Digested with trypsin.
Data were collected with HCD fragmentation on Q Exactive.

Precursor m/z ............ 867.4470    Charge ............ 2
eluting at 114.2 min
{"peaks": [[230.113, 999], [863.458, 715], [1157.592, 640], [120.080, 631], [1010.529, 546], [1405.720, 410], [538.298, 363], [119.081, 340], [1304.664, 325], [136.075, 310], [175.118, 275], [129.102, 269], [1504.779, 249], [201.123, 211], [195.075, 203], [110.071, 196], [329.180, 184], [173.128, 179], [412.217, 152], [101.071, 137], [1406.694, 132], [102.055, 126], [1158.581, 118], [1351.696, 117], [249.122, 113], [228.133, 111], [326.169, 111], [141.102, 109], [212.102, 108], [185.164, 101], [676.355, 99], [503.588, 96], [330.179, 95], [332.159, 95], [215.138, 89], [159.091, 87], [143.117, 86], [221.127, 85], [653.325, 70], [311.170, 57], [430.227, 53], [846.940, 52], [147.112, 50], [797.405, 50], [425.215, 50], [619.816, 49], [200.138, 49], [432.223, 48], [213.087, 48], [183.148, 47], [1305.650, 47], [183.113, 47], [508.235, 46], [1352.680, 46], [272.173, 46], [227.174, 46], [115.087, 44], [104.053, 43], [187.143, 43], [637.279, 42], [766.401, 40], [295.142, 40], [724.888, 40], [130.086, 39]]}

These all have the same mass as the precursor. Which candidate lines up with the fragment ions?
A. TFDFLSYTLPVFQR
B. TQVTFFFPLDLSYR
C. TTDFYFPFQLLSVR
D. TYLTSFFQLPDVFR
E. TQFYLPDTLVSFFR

B = TQVTFFFPLDLSYR. Matching the b and y ions to the spectrum gives 2 for A, 14 for B, 2 for C, 1 for D and 4 for E.

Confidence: almost certain, 99%
What each peak is: immonium Q = 101.071; immonium F = 120.080; immonium Y = 136.075; internal VT-28 = 173.128; y1 = 175.118; internal VT-18 = 183.113; internal QV-28 = 200.138; internal VT = 201.123; b2-18 = 212.102; b2-17 = 213.087; internal TF-28 = 221.127; internal QV = 228.133; b2 = 230.113; internal TF = 249.122; internal FF = 295.142; b3-18 = 311.170; internal PLD = 326.169; b3 = 329.180; b4-18 = 412.217; y3 = 425.215; b4 = 430.227; y4 = 538.298; y5 = 653.325; y6 = 766.401; y7 = 863.458; y8 = 1010.529; y9 = 1157.592; y10 = 1304.664; y11 = 1405.720; y12 = 1504.779